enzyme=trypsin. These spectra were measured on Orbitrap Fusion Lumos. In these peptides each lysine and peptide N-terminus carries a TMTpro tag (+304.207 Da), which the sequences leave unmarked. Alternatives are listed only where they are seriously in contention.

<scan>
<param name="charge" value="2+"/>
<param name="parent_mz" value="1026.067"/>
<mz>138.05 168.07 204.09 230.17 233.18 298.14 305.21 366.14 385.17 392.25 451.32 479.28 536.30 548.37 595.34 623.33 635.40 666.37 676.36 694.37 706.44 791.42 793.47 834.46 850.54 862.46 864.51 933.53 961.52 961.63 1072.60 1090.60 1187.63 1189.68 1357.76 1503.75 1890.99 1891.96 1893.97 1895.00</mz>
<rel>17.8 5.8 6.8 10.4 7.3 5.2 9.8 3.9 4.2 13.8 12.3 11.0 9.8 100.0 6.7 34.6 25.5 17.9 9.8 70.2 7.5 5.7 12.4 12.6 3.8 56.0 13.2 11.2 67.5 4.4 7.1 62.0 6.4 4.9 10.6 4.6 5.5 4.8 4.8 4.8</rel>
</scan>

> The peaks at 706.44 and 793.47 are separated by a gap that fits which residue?
Gap 87.03: serine (S), residue mass 87.03.

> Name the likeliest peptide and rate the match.
SSGSAPAVPEASASPK
Match probability: 99%

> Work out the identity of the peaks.
298.14,internal PEA
305.21,tag ion
385.17,internal PEAS
392.25,b1
451.32,y1
479.28,b2
536.30,b3
548.37,y2
595.34,y9 2+
623.33,b4
635.40,y3
666.37,a5
676.36,b5-H2O
694.37,b5
706.44,y4
791.42,b6
793.47,y5
834.46,a7
862.46,b7
864.51,y6
933.53,a8
961.52,b8
1072.60,y8-H2O
1090.60,y8
1187.63,b10
1189.68,y9
1357.76,y11
1503.75,b14

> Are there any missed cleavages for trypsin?
None were missed.

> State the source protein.
Methyl-CpG-binding protein 2 (Mecp2, Q9Z2D6), residues 67 to 82.